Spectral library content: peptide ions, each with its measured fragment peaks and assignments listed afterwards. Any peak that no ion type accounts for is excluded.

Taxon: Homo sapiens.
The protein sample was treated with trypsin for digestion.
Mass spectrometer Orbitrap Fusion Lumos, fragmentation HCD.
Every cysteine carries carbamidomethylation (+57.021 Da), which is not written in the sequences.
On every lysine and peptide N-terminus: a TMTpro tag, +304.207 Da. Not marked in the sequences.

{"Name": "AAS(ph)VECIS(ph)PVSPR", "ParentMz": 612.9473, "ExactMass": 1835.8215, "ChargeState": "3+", "mz": [157.097,158.092,167.081,169.134,175.119,185.092,197.128,254.161,255.145,272.172,278.166,305.214,342.177,348.257,359.204,369.219,376.252,447.289,458.272,516.310,555.325,615.379,624.347,704.312,737.430,744.421,842.398,897.460,904.451,1026.503], "ab": [9,7,21,12,34,8,7,7,24,39,17,67,16,9,53,13,53,43,25,50,100,86,81,7,84,94,8,65,24,16], "label": ["internal-SP-CO","y1-NH3","internal-SP-H2O","internal-PV-CO","y1","internal-SP","internal-PV","y2-H2O","y2-NH3","y2","y5^2","whole tag","y3-NH3","a1","y3","y7-H3PO4^2","b1","b2","y4","b3-H3PO4","y5","b4-H3PO4","y6-H3PO4","y6-H2O","y7-H3PO4","b5-H3PO4","b5","y8-H3PO4","b6-H3PO4","y9-H3PO4"]}
Probability correct: 99%

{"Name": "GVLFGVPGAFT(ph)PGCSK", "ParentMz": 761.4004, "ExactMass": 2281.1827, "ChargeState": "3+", "mz": [120.081,226.119,305.215,311.171,362.236,426.733,433.309,451.320,461.305,468.250,538.352,541.785,574.389,654.340,698.383,721.456,755.404,778.478,849.550,852.457,877.547], "ab": [81,45,96,47,17,38,28,100,64,17,27,23,69,26,26,33,20,92,34,56,52], "label": ["Imm-F","internal-PGA","whole tag","internal-GVPG","b1","y5^2","a2","y1","b2","y6-H3PO4^2","y2","y7-H3PO4^2","b3","y10-H3PO4^2","y3","b4","y4","b5","a6","y5","b6"]}
Probability correct: 99%

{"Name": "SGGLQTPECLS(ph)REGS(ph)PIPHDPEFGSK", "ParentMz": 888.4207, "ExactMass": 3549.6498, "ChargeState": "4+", "mz": [110.071,120.081,305.215,342.130,350.146,392.247,449.269,451.320,484.773,506.290,538.352,576.242,591.380,595.374,610.815,619.374,659.342,742.443,747.433,830.471,848.480,853.474,871.485,879.943,950.527,968.538,1068.508,1074.575,1083.565,1317.676], "ab": [17,5,29,8,64,10,7,46,6,33,16,4,10,53,6,26,18,44,27,6,28,6,8,7,4,100,4,6,20,5], "label": ["Imm-H","Imm-F","whole tag","internal-DPE","internal-PHD","b1","b2","y1","y6^2","b3","y2","internal-PHDPE","a4","y3","y8^2","b4","y9^2","y4","b5","b6-H2O","b6","y5-H2O","y5","b14-H3PO4^2","y6-H2O","y6","b17-H3PO4^2","b8","y7","y9"]}
Probability correct: 99%